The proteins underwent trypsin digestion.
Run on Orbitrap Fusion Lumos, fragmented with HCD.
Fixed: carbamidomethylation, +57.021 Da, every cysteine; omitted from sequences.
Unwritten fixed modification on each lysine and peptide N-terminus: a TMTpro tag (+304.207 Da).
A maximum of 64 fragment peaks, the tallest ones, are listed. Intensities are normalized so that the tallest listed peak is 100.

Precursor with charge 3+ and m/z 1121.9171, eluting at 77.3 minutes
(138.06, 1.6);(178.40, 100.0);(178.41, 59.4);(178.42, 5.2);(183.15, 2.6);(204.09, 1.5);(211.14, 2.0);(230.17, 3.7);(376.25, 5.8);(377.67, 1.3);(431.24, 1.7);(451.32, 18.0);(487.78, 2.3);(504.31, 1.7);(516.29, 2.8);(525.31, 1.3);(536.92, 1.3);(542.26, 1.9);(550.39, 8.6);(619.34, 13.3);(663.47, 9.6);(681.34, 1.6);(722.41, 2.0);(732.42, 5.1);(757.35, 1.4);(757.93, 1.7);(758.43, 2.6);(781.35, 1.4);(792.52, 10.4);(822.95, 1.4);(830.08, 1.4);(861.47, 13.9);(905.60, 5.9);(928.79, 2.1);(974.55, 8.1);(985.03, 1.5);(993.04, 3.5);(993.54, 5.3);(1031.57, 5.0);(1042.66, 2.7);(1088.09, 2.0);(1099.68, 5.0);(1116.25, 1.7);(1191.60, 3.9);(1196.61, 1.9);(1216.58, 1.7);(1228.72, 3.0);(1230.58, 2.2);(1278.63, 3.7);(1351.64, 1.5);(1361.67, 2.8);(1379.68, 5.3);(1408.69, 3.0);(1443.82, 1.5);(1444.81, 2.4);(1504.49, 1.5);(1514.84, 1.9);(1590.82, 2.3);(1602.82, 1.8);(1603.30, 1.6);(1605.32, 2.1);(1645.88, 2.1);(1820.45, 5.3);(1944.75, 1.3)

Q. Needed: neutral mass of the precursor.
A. Subtract 1.00728 from the m/z and multiply the result by 3: 3362.729 Da.

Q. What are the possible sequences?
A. AGADIELGCSTPLMEASQEGHLELVK (0.99)

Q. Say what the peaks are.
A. 376.25: b1, 451.32: y1, 504.31: b3, 542.26: PLMEA internal, 550.39: y2, 619.34: b4, 663.47: y3, 722.41: y10++, 732.42: b5, 757.93: y11++, 758.43: y11++ M+1, 792.52: y4, 861.47: b6, 905.60: y5, 974.55: b7, 993.04: y15++, 993.54: y15++ M+1, 1031.57: b8, 1042.66: y6, 1099.68: y7, 1116.25: precursor-NH3+++, 1191.60: b9, 1228.72: y8, 1278.63: b10, 1361.67: b11-H2O, 1379.68: b11, 1443.82: y10, 1444.81: y10 M+1, 1514.84: y11

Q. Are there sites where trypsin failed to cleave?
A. None.